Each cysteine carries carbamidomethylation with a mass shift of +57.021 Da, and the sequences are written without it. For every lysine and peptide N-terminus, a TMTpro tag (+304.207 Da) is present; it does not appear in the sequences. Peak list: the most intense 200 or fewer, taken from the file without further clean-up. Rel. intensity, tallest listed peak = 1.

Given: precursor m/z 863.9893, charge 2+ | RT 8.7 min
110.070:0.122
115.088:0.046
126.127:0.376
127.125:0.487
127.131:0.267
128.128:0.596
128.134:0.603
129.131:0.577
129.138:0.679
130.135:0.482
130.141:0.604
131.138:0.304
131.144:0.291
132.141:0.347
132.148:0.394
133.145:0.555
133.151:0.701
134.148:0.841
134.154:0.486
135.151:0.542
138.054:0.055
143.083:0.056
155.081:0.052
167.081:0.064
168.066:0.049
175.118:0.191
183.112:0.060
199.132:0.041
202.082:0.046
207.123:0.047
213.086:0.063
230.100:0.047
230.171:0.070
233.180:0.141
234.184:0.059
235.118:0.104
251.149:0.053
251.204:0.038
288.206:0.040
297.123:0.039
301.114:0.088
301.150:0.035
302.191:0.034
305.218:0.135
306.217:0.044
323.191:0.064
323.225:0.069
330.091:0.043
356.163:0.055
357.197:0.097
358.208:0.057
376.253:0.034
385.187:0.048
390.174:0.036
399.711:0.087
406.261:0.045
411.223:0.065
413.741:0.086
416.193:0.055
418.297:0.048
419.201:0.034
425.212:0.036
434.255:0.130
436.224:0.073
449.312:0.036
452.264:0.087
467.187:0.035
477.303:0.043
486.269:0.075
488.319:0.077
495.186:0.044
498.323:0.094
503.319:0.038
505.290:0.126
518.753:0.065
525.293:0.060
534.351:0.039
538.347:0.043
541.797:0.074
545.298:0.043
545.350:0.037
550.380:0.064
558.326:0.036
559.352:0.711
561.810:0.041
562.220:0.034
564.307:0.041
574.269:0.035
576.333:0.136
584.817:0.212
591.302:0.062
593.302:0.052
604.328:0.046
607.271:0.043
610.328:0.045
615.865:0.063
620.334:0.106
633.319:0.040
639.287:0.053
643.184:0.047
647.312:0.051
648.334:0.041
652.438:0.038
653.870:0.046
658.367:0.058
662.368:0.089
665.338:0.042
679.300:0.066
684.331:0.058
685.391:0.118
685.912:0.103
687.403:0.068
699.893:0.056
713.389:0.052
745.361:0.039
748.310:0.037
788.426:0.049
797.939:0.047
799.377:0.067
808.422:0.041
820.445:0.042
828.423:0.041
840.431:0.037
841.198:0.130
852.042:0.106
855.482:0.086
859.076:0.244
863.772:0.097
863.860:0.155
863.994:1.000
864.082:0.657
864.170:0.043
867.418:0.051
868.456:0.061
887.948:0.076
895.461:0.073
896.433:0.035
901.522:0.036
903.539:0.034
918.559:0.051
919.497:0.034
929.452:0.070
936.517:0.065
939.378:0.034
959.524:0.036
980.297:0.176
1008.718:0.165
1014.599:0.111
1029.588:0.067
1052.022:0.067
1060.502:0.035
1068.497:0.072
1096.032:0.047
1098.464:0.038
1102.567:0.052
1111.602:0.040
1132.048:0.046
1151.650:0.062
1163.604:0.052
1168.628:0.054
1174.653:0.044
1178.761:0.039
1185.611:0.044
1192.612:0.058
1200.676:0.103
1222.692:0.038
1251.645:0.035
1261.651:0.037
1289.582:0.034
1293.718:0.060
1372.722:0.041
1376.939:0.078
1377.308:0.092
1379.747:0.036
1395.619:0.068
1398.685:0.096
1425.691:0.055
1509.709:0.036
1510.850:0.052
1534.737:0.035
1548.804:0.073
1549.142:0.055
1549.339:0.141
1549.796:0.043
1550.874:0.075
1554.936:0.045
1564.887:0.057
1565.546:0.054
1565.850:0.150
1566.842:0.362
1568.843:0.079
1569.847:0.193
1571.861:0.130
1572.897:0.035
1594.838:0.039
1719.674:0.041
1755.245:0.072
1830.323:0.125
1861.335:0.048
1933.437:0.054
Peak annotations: y1 at 175.118, y2 at 288.206, y4 at 488.319, y5 at 559.352, y7 at 788.426, y9 at 1014.599, y10 at 1151.650, y11 at 1222.692, y12 at 1293.718, b1 at 434.255, b2 at 505.290, b3 at 576.333, b4 at 713.389, b8 at 1168.628, b8++ at 584.817, b9++ at 620.334, y3-NH3 at 358.208, b3-H2O at 558.326, a1 at 406.261, a2 at 477.303, a4 at 685.391, precursor-NH3++ at 855.482, precursor++ at 863.994, int. NDA at 301.114, imm H at 110.070, reporter at 126.127, reporter at 127.125, reporter at 127.131, reporter at 128.128, reporter at 128.134, reporter at 129.131, reporter at 129.138, reporter at 130.135, reporter at 130.141, reporter at 131.138, reporter at 131.144, reporter at 132.141, reporter at 132.148, reporter at 133.145, reporter at 133.151, reporter at 134.148, reporter at 134.154, reporter at 135.151
Matches: {"EAAHLLNDALSIR": 0.99}
Molecular formula: C69[13C]7H128N20[15N]2O23; Backbone bonds with an ion: 9 of 12; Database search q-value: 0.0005; Source protein: Kinesin light chain 4 (KLC4, Q9NSK0); Observed mass: 1725.964 Da

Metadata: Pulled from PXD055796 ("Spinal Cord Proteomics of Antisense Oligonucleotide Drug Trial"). Taxonomy: Homo sapiens. The sample: run type: fraction series; material: spinal cord tissue; extract: high-pH reversed-phase peptide fraction; fraction: 86. The proteins underwent trypsin digestion. Precursors were fragmented using HCD; instrument: Orbitrap Astral.